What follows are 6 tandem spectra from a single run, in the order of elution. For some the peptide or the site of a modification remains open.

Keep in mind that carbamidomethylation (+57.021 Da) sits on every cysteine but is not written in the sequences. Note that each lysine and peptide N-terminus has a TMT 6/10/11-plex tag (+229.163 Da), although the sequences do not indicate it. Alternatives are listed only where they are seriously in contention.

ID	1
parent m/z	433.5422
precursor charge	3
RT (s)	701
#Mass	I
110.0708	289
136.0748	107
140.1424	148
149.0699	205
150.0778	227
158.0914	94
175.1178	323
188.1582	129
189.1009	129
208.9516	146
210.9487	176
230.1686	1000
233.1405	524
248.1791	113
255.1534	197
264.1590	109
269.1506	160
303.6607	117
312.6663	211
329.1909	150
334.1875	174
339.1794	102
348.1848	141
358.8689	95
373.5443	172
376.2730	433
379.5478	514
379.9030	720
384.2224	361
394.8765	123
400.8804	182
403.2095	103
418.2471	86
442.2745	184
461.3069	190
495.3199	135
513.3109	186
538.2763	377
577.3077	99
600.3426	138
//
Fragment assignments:
175.12	y(1)
577.31	y(5)
418.25	b(2)
158.09	y(1)-NH3
329.19	y(3)-CH4SO
442.27	y(4)-CH4SO
513.31	y(5)-CH4SO
269.15	b(3)-H2O++
312.67	b(4)-H3PO4++
348.18	b(5)-H3PO4++
400.88	precursor-H3PO4+++
110.07	immonium H
230.17	intact tag
Proposed peptide: TSHS[Phospho]AIM[Oxidation]AR
ID confidence: fairly high, 90%
Alternatives: T[Phospho]SHSAIM[Oxidation]AR - very low, 5%
Protein match: Phosphoenolpyruvate-protein phosphotransferase (CA_C3087, Q97EM3)
Species: Clostridium acetobutylicum

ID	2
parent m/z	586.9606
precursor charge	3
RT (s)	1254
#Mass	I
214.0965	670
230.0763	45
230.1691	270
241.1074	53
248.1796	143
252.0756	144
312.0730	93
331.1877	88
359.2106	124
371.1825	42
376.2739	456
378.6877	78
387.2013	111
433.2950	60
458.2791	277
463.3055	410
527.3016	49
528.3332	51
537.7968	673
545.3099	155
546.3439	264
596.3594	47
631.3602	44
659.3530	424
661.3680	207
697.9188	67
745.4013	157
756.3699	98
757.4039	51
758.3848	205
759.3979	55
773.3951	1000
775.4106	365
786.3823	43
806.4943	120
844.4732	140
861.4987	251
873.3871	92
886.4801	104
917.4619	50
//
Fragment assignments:
376.27	y(1)
463.31	y(2)
873.39	y(5)
359.21	b(1)
458.28	b(2)
545.31	b(3)
659.35	b(4)
773.40	b(5)
886.48	b(6)
546.34	y(3)-H3PO4
661.37	y(4)-H3PO4
331.19	y(4)-H3PO4++
775.41	y(5)-H3PO4
527.30	b(3)-H2O
756.37	b(5)-NH3
631.36	a(4)
745.40	a(5)
230.08	internal ND
230.17	intact tag
Proposed peptide: EVSNNINDT[Phospho]SK
ID confidence: high, 98%
Protein match: non-specific serine/threonine protein kinase (CA_C0404, Q97LZ6)
Species: Clostridium acetobutylicum

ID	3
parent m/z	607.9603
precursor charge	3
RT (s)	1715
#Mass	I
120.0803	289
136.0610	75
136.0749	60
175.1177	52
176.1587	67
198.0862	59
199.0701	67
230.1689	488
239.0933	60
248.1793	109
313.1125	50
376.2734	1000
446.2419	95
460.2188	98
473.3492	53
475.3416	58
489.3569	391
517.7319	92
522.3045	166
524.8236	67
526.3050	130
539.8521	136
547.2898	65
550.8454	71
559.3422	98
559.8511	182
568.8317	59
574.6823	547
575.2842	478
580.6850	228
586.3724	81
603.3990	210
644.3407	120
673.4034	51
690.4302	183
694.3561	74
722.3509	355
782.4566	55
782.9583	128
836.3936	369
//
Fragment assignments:
376.27	y(1)
489.36	y(2)
603.40	y(3)
690.43	y(4)
446.24	b(2)
575.28	b(3)
722.35	b(4)
836.39	b(5)
586.37	y(3)-NH3
673.40	y(4)-NH3
547.29	a(3)
694.36	a(4)
120.08	immonium F
230.17	intact tag
Proposed peptide: SEEFNT[Phospho]DSNLK
ID confidence: high, 99%
Protein match: Predicted membrane protein, containing FHA domain (CA_C0036, Q97N03)
Species: Clostridium acetobutylicum

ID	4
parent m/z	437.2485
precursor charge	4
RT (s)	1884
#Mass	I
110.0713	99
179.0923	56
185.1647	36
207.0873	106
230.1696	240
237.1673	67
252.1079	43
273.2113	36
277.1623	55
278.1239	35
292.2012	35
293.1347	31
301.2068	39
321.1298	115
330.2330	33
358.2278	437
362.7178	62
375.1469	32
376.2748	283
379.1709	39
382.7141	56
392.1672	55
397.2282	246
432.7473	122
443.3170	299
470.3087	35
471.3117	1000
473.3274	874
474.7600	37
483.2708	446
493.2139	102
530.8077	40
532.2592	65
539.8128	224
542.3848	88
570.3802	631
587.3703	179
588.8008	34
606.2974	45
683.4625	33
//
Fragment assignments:
376.27	y(1)
473.33	y(2)
237.17	y(2)++
587.37	y(3)
362.72	y(4)++
532.26	y(7)++
588.80	y(8)++
301.21	b(1)
358.23	b(2)
471.31	b(3)
570.38	b(4)
683.46	b(5)
397.23	y(5)-H3PO4++
483.27	y(7)-H3PO4++
539.81	y(8)-H3PO4++
273.21	a(1)
330.23	a(2)
443.32	a(3)
542.38	a(4)
432.75	precursor-H2O++++
252.11	internal HN
110.07	immonium H
230.17	intact tag
Proposed peptide: AGIVITAS[Phospho]HNPK
ID confidence: high, 98%
Protein match: Phosphoglucomutase (CA_C2337, Q97GM9)
Species: Clostridium acetobutylicum

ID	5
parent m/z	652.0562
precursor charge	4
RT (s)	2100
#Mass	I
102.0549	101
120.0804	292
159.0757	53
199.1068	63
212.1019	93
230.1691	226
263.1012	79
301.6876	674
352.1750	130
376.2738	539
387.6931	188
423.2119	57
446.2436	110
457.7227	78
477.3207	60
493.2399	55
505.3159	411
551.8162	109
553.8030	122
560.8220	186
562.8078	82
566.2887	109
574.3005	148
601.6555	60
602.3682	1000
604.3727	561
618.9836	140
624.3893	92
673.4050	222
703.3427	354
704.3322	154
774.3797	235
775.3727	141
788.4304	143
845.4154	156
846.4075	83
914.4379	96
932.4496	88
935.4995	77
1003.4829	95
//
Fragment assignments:
376.27	y(1)
505.32	y(2)
602.37	y(3)
301.69	y(3)++
673.41	y(4)
788.43	y(5)
935.50	y(6)
446.24	b(2)
574.30	b(3)
703.34	b(4)
774.38	b(5)
845.42	b(6)
932.45	b(7)
1003.48	b(8)
914.44	b(7)-H2O
159.08	internal AS
263.10	internal FD
102.05	immonium E
120.08	immonium F
230.17	intact tag
Proposed peptide: SEQEAASALDNT[Phospho]GSFDAPEK
ID confidence: low, 40%
Alternatives: SEQEAASALDNTGS[Phospho]FDAPEK - low, 40%; SEQEAAS[Phospho]ALDNTGSFDAPEK - very low, 20%
Protein match: Cell division protein FtsZ (ftsZ, Q97IE9)
Species: Clostridium acetobutylicum

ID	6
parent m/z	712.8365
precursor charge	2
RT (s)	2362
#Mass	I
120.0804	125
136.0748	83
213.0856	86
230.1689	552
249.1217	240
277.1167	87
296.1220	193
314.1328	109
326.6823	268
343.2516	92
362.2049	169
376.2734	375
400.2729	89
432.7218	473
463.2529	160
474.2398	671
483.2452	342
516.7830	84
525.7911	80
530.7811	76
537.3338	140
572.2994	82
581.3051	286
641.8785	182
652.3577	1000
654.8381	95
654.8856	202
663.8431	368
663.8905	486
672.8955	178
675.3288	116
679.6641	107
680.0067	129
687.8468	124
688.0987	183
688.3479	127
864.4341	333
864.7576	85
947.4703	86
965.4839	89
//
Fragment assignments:
343.25	b(1)
400.27	b(2)
537.33	b(3)
652.36	b(4)
864.43	b(6)
432.72	b(6)++
965.48	b(7)
483.25	b(7)++
249.12	y(2)-H3PO4
362.20	y(3)-H3PO4
463.25	y(4)-H3PO4
675.33	y(6)-H3PO4
947.47	b(7)-H2O
474.24	b(7)-H2O++
530.78	b(8)-H2O++
581.31	b(9)-H3PO4++
663.84	precursor-H3PO4++
213.09	internal DP
296.12	internal PDT-H2O
314.13	internal PDT
120.08	immonium F
230.17	intact tag
Proposed peptide: IGHDPDTIT[Phospho]F
ID confidence: high, 98%
Protein match: Predicted aldo/keto reductase, YTBE/YVGN B.subtilis ortholog (CA_C1958, Q97HQ1)
Species: Clostridium acetobutylicum

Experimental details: The sample originates from Clostridium acetobutylicum. Cells ground in liquid nitrogen, lysed in urea, trypsin digested, TMT labelled, high-pH reverse-phase fractionation, IMAC phosphopeptide enrichment, LC-MS/MS on Q Exactive. The sample: medium: P2 fermentation medium. The enzyme used for digestion was trypsin. Fragmentation by HCD; spectra measured on Q Exactive.